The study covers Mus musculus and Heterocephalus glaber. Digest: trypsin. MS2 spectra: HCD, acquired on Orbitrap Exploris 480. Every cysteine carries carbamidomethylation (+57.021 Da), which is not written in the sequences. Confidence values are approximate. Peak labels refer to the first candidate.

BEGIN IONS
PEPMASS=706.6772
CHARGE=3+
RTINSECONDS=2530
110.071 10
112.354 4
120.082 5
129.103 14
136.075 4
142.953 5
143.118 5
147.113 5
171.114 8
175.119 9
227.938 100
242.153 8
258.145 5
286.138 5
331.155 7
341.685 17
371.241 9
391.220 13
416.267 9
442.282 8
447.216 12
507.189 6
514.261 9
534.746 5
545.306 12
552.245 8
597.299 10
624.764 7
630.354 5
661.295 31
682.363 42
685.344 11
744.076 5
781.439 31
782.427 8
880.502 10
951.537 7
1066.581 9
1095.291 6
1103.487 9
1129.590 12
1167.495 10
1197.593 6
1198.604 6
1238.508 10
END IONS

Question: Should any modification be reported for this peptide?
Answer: Yes. The peptide carries the following: oxidation on M5.

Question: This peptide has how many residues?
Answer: Residues: 17.

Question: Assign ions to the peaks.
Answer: 110.071 is imm(H) | 136.075 is imm(Y) | 143.118 is internal AV-CO | 171.114 is internal AV | 175.119 is y(1) | 286.138 is internal DAV | 331.155 is b(5)^2 | 341.685 is y(5)^2 | 391.220 is y(6)^2 | 416.267 is y(3) | 507.189 is internal PYMD | 514.261 is b(4) | 545.306 is y(4) | 597.299 is b(5)-CH4SO | 661.295 is b(5) | 682.363 is y(5) | 685.344 is precursor-CH4SO^3 | 781.439 is y(6) | 880.502 is y(7) | 951.537 is y(8) | 1066.581 is y(9) | 1103.487 is b(9)-CH4SO | 1167.495 is b(9) | 1197.593 is y(10) | 1198.604 is y(10) iso1 | 1238.508 is b(10)

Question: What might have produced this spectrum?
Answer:
1. DRLEM(+15.99)PYMDAVVHEIQR | 0.99

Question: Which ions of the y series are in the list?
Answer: y1, y3, y4, y5, y6, y7, y8, y9 and y10.

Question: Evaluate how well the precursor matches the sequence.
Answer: Referenced to the computed m/z of 706.6751, the error is +3.0 ppm.